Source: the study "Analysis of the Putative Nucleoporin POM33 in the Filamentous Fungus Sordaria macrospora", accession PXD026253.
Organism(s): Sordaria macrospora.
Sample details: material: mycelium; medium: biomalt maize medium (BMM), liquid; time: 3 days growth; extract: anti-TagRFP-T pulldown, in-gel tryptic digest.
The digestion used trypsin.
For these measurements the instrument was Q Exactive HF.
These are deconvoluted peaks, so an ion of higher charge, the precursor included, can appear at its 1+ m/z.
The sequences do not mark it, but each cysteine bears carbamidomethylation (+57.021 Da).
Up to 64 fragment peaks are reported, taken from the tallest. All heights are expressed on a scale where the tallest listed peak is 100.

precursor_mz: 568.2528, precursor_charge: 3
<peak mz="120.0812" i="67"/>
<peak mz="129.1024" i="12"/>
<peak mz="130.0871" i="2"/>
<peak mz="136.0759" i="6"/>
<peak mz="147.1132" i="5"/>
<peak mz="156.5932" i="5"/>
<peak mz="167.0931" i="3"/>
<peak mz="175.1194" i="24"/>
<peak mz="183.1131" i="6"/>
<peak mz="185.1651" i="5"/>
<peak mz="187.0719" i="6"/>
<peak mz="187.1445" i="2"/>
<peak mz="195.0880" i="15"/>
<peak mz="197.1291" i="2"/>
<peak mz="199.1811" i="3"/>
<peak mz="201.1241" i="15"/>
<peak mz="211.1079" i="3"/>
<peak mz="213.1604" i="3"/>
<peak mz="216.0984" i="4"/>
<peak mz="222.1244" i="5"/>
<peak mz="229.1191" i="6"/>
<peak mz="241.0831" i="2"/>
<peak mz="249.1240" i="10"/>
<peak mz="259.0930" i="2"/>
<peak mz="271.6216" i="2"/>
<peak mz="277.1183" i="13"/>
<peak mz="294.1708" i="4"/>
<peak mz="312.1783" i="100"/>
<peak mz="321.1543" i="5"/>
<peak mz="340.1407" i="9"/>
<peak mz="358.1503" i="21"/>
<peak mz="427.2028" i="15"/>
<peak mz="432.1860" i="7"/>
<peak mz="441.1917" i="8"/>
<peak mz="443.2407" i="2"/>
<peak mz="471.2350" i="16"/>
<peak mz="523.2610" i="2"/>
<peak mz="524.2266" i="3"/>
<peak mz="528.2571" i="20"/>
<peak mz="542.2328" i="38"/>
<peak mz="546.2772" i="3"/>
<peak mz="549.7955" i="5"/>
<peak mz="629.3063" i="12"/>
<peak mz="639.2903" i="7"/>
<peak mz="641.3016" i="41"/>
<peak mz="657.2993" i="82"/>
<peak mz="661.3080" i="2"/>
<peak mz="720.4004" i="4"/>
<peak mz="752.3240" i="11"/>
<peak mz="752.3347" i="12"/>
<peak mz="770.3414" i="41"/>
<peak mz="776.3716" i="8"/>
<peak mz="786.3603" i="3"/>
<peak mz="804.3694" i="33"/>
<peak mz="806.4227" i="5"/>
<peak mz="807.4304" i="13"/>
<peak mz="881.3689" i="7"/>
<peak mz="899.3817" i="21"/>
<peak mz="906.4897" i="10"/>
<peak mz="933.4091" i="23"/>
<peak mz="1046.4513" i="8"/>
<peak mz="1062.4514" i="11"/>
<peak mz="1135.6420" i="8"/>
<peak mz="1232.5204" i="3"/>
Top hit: HGYIGEFEEVDDHR (99%)
Calculated monoisotopic mass: 1701.7383 Da | Matched intensity: 86% | Bonds covered: 12 of 13 | Source protein: 40S ribosomal protein S22 (SMACR_02193, A0A8S8ZTY7) | Species: Sordaria macrospora
Peak labels: imm. F at 120.08, imm. Y at 136.08, y2²⁺ at 156.59, a2 at 167.09, y1 at 175.12, internal-GE at 187.07, b2 at 195.09, internal-EV-CO at 201.12, internal-EV-H2O at 211.11, internal-EV at 229.12, internal-EE-H2O at 241.08, internal-EF-CO at 249.12, internal-EE at 259.09, y4²⁺ at 271.62, internal-EF at 277.12, y2 at 312.18, y5²⁺ at 321.15, b3-H2O at 340.14, b3 at 358.15, y3 at 427.20, y7-H2O²⁺ at 441.19, a4 at 443.24, b4 at 471.24, y4-H2O at 524.23, b5 at 528.26, y4 at 542.23, a6 at 629.31, b6-H2O at 639.29, y5 at 641.30, b6 at 657.30, y6-H2O at 752.33, y6 at 770.34, a7 at 776.37, b7-H2O at 786.36, b7 at 804.37, y7-H2O at 881.37, y7 at 899.38, b8 at 933.41, y8 at 1046.45, b9 at 1062.45, y10 at 1232.52